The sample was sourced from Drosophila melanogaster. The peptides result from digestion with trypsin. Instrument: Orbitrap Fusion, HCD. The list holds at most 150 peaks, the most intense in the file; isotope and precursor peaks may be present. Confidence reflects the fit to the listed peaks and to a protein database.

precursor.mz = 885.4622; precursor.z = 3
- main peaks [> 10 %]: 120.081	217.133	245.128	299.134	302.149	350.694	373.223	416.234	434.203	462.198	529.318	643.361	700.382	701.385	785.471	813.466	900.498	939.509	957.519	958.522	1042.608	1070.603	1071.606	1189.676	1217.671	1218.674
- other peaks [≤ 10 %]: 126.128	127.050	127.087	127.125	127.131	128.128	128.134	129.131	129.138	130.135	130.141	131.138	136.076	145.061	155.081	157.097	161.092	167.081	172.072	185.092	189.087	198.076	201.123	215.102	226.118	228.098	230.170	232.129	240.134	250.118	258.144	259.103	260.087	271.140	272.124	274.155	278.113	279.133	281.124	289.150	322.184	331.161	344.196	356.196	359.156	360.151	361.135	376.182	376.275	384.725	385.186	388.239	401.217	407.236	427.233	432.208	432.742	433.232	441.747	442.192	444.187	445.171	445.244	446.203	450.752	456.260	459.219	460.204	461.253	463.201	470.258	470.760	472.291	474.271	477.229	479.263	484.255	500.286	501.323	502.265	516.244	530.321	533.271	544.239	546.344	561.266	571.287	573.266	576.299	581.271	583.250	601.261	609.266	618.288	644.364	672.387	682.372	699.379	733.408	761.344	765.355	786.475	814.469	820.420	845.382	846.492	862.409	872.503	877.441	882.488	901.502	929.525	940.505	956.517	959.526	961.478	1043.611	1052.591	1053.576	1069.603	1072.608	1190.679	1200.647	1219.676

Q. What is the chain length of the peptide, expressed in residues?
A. Length: 24 residues.

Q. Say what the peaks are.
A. y2 +NV at 232.129; y3 +G at 289.150; y4 +S at 376.182; y5 +T at 477.229; y6 +V at 576.299; y8 +PF at 820.420; y9 +G at 877.441; b2 +[TMT6plex]-GE at 416.234; b3 +L at 529.318; b4 +N at 643.361; b5 +G at 700.382; b6 +L at 813.466; b7 +S at 900.498; b8 +G at 957.519; b9 +L at 1070.603; b10 +F at 1217.671; y2-NH3 at 215.102; y3-H2O at 271.140; y3-NH3 at 272.124; y4-NH3 at 359.156; y5-H2O at 459.219; y5-NH3 at 460.204; b5-H2O at 682.372; b7-H2O at 882.488; b8-H2O at 939.509; b9-H2O at 1052.591; b9-NH3 at 1053.576; b10-NH3 at 1200.647; a2 at 388.239; a3 at 501.323; a5 at 672.387; a6 at 785.471; a7 at 872.503; a8 at 929.525; a9 at 1042.608; a10 at 1189.676; int. SG-H2O at 127.050; int. GP-CO at 127.087; int. SG at 145.061; int. GP at 155.081; int. VG at 157.097; int. TS-CO at 161.092; int. PS-H2O at 167.081; int. NG at 172.072; int. PS at 185.092; int. TS at 189.087; int. LS at 201.123; int. FP-CO at 217.133; int. GLS-H2O at 240.134; int. FP at 245.128; int. NY-CO at 250.118; int. GLS at 258.144; int. SGN at 259.103; int. NY at 278.113; int. PSN-H2O at 281.124; int. PSN at 299.134; int. GPF at 302.149; int. PFV at 344.196; int. TSGN at 360.151; int. VGPF at 401.217; int. NYVG at 434.203; int. LFPS at 445.244; int. FPSN at 446.203; int. PSNY at 462.198; int. PSNYV at 561.266; int. PSNYVG at 618.288; immonium F at 120.081; immonium Y at 136.076; tag ion at 230.170; tag reporter at 126.128; tag reporter at 127.125; tag reporter at 127.131; tag reporter at 128.128; tag reporter at 128.134; tag reporter at 129.131; tag reporter at 129.138; tag reporter at 130.135; tag reporter at 130.141; tag reporter at 131.138; int. PSNY M+1 at 463.201; b3 M+1 at 530.321; b4 M+1 at 644.364; b5 M+1 at 701.385; a6 M+1 at 786.475; b6 M+1 at 814.469; b7 M+1 at 901.502; b8-H2O M+1 at 940.505; b8 M+1 at 958.522; b8 M+2 at 959.526; a9 M+1 at 1043.611; b9 M+1 at 1071.606; b9 M+2 at 1072.608; a10 M+1 at 1190.679; b10 M+1 at 1218.674; b10 M+2 at 1219.676

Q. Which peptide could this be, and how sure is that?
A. [TMT6plex]-GELNGLSGLFPSNYVGPFVTSGNV (prob. 99%)

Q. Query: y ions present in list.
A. y2, y3, y4, y5, y6, y8 and y9.